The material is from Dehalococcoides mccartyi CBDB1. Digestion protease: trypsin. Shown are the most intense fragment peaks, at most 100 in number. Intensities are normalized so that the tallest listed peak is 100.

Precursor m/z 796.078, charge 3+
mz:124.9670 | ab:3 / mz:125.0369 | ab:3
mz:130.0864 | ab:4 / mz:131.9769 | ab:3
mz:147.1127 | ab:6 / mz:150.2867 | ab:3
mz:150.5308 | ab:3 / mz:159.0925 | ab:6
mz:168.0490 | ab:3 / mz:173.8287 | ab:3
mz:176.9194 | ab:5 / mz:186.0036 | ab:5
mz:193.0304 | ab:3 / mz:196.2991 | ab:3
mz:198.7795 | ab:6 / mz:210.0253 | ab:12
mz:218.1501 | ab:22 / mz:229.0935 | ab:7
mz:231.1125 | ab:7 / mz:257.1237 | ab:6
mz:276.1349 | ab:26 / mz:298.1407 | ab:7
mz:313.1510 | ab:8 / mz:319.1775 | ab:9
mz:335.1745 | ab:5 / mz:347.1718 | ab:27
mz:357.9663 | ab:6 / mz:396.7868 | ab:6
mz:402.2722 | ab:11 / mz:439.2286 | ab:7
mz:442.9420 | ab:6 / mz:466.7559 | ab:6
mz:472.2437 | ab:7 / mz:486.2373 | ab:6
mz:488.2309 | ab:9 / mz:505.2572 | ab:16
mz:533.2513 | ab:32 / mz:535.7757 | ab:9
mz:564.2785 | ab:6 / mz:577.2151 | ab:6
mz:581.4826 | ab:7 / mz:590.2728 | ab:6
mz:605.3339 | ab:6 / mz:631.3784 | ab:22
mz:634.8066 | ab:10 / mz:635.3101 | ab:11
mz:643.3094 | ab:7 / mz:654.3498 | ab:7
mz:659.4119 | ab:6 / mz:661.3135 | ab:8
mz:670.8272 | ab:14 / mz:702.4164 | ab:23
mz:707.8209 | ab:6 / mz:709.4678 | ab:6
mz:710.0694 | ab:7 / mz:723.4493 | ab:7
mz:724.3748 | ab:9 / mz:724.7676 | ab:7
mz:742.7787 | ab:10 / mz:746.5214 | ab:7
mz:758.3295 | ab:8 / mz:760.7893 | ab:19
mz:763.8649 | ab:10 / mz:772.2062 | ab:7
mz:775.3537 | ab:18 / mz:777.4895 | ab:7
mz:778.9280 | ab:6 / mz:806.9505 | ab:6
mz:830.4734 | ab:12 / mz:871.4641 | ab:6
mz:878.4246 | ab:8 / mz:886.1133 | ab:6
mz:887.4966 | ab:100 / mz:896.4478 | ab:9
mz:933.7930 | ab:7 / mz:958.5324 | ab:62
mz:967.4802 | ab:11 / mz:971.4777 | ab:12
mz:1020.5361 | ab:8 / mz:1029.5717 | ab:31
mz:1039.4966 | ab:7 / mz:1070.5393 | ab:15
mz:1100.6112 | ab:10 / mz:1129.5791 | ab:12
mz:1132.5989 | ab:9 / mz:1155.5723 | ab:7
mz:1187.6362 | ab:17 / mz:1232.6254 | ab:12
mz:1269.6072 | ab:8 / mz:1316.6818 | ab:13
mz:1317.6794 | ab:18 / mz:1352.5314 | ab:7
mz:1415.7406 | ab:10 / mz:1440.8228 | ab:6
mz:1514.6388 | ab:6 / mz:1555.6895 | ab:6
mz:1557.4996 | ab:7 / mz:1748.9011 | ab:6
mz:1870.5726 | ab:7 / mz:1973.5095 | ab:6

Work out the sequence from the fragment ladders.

Precursor m/z 796.078, charge 3+, neutral mass 2385.212 Da.

y series, read from the C-terminus, beginning at water plus a proton (19.018):
y1 147.1127: +128.0949 = K
y2 218.1501: +71.0374 = A
y4 402.2722: +184.1221 = a gap consistent with A + L/I
y6 631.3784: +229.1062 = a gap consistent with Q + T
y7 702.4164: +71.0380 = A
y8 830.4734: +128.0570 = Q
y9 887.4966: +57.0232 = G
y10 958.5324: +71.0358 = A
y11 1029.5717: +71.0393 = A
y12 1100.6112: +71.0395 = A
y13 1187.6362: +87.0250 = S
y14 1316.6818: +129.0456 = E
y15 1415.7406: +99.0588 = V
Final y -> MH+: 970.48 = a gap (residues unknown)

b ions in order from the N-terminus, measured from a proton (1.007):
b? 276.1349: +275.1276 = a gap consistent with F + Q, or K + M(+15.99)
b? 347.1718: +71.0369 = A
b? 533.2513: +186.0795 = W
b? 590.2728: +57.0215 = G
b? 661.3135: +71.0407 = A
b? 775.3537: +114.0402 = N
b? 971.4777: +196.1240 = a gap consistent with P + V
b? 1070.5393: +99.0616 = V

Combined: {275.1276}AWGAN{196.1240}VESAAAGQA{229.1062}{184.1221}AK. These steps give only the mass of each gap.

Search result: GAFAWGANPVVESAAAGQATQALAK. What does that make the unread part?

Gap 275.1276 -> GAF (275.127)
Gap 196.1240 -> PV (196.121)
Gap 229.1062 -> TQ (229.106)
Gap 184.1221 -> AL (184.121)
Its calculated mass is 2385.208 Da, and the precursor gives 2385.212.

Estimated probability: 0.99
Identified fragments: 887.50 = y9, 958.53 = y10, 533.25 = b5, 1029.57 = y11, 347.17 = b4, 276.13 = b3, 702.42 = y7, 218.15 = y2, 631.38 = y6, 775.35 = b8, 1317.68 = y14 13C, 1187.64 = y13, 505.26 = a5, 1070.54 = b11, 1316.68 = y14, 1129.58 = y23 2+, 830.47 = y8, 971.48 = b10, 402.27 = y4, 1415.74 = y15, 1100.61 = y12, 319.18 = a4, 661.31 = b7, 758.33 = b8-NH3, 1020.54 = y21 2+, 147.11 = y1, 257.12 = internal-AGQ, 590.27 = b6, 159.09 = imm(W), 130.09 = y1-NH3